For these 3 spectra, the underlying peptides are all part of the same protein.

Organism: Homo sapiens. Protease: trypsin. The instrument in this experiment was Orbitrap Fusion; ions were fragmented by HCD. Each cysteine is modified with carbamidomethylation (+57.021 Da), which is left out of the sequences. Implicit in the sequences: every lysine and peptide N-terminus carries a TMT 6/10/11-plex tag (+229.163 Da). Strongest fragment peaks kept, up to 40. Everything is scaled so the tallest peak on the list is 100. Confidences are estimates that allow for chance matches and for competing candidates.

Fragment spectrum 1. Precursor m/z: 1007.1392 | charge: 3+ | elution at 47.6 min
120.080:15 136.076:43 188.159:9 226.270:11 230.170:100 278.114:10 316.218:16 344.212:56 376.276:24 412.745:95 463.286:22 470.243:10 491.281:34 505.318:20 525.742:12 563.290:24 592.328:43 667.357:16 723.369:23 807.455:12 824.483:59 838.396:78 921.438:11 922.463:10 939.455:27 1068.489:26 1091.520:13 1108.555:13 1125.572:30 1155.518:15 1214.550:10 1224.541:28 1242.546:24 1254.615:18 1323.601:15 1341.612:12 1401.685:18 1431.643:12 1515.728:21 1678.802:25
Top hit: NFTMDTESSVYNFEGEDYREK, secure
Peaks accounted for: 230.17 tag ion | 412.75 y4^2 | 838.40 b5 | 824.48 y4 | 344.21 b1 | 136.08 immonium Y | 592.33 b3 | 491.28 b2 | 1125.57 y7 | 1224.54 b9-H2O | 1068.49 b7 | 1678.80 y11 | 376.28 y1 | 1242.55 b9 | 563.29 y7^2 | 723.37 b4 | 463.29 a2 | 1515.73 y10 | 505.32 y2 | 1254.62 y8 | 1401.69 y9 | 316.22 a1 | 120.08 immonium F | 1155.52 b8 | 1323.60 b10-H2O | 1108.56 y7-NH3 | 1091.52 y16^2 | 807.46 y4-NH3 | 1341.61 b10 | 921.44 b6-H2O | 278.11 int(YN) | 1214.55 y18^2

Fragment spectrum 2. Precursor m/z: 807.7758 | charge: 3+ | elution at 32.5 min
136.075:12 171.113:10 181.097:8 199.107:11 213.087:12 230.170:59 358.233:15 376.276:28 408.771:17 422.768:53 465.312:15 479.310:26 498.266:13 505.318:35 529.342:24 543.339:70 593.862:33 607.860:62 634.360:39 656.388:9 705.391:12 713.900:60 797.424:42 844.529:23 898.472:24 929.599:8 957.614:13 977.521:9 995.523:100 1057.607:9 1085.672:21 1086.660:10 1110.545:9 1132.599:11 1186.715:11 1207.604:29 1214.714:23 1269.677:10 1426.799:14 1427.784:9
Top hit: QKEIQEPDPTYEEK, secure
Peaks accounted for: 995.52 y6 | 543.34 b5^2 | 607.86 b6^2 | 713.90 b8^2 | 230.17 tag ion | 422.77 b3^2 | 797.42 y4 | 634.36 y3 | 505.32 y2 | 1207.60 y8 | 376.28 y1 | 479.31 b4^2 | 898.47 y5 | 844.53 b3 | 1214.71 b6 | 1085.67 b5 | 358.23 b1 | 1426.80 b8 | 957.61 b4 | 498.27 y6^2 | 213.09 int(PD) | 136.08 immonium Y | 705.39 b8-NH3^2 | 199.11 int(PT) | 1186.72 a6 | 171.11 int(PT-CO) | 977.52 y6-H2O | 1110.55 y7 | 656.39 b7^2 | 181.10 int(PT-H2O)

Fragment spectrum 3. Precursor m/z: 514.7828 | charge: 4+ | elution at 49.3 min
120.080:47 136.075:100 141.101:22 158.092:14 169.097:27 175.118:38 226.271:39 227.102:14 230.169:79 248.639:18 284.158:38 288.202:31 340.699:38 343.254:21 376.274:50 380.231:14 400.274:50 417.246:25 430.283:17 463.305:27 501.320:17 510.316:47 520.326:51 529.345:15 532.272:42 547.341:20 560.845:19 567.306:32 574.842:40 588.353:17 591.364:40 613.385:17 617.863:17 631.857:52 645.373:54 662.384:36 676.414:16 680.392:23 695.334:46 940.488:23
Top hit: LGFDKENVYDELR, secure
Peaks accounted for: 136.08 immonium Y | 230.17 tag ion | 631.86 b7^2 | 400.27 b2 | 120.08 immonium F | 510.32 b5^2 | 695.33 y5 | 532.27 y4 | 574.84 b6^2 | 175.12 y1 | 288.20 y2 | 417.25 y3 | 343.25 b1 | 547.34 b3 | 501.32 b5-H2O^2 | 158.09 y1-NH3

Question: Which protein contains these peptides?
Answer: SWI/SNF-related matrix-associated actin-dependent regulator of chromatin subfamily A member 5 (SMARCA5, O60264).

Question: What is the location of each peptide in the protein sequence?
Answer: QKEIQEPDPTYEEK (70-83), NFTMDTESSVYNFEGEDYREK (702-722), LGFDKENVYDELR (962-974).

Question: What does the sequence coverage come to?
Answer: That is 48 of 1052 residues, so 5%.